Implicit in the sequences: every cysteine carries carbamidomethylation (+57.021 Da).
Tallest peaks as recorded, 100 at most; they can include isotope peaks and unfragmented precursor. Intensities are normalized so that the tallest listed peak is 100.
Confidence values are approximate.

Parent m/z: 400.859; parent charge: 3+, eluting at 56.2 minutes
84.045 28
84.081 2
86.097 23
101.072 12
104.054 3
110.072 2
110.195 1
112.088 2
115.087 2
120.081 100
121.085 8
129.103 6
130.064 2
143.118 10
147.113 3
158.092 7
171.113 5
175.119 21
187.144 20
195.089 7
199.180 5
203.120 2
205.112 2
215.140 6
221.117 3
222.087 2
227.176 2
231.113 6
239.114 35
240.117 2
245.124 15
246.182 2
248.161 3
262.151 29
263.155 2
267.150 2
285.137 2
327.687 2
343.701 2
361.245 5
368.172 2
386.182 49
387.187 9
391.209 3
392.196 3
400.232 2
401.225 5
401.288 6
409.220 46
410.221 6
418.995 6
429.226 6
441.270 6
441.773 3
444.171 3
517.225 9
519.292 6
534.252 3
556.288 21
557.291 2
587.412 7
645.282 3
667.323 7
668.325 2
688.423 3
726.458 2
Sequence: THFMQFFSR (very strong)
Theoretical neutral mass: 1199.5546 Da
Backbone bonds with an ion: 7 of 8
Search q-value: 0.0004
Source protein: MOB kinase activator 3B (DPMN_001549, A0A9D4MJI6)
Protein's organism: Dreissena polymorpha
Observed mass: 1199.555 Da
Ions assigned:
y1 175.119
y2 262.151
y3 409.220
y3++ 205.112
y4 556.288
b2 239.114
b3 386.182
b4 517.225
b5 645.282
y1-NH3 158.092
y2-NH3 245.124
y3-H2O 391.209
y3-NH3 392.196
y5-NH3 667.323
b3-H2O 368.172
int. HF 285.137
immonium Q-NH3 84.045
immonium Q 101.072
immonium M 104.054
immonium H 110.072
immonium R-NH3 112.088
immonium F 120.081
immonium F isotope 121.085
b2 isotope 240.117
y2 isotope 263.155
b3 isotope 387.187
y3 isotope 410.221
y4 isotope 557.291
y5-NH3 isotope 668.325

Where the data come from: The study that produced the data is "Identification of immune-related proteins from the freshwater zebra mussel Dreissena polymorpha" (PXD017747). This sample is of Dreissena polymorpha origin. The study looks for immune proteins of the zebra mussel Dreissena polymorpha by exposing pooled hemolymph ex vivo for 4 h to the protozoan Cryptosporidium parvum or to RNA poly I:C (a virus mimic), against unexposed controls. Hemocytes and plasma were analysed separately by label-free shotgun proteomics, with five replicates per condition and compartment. Proteins were subjected to digestion with trypsin. MS used: Q Exactive HF.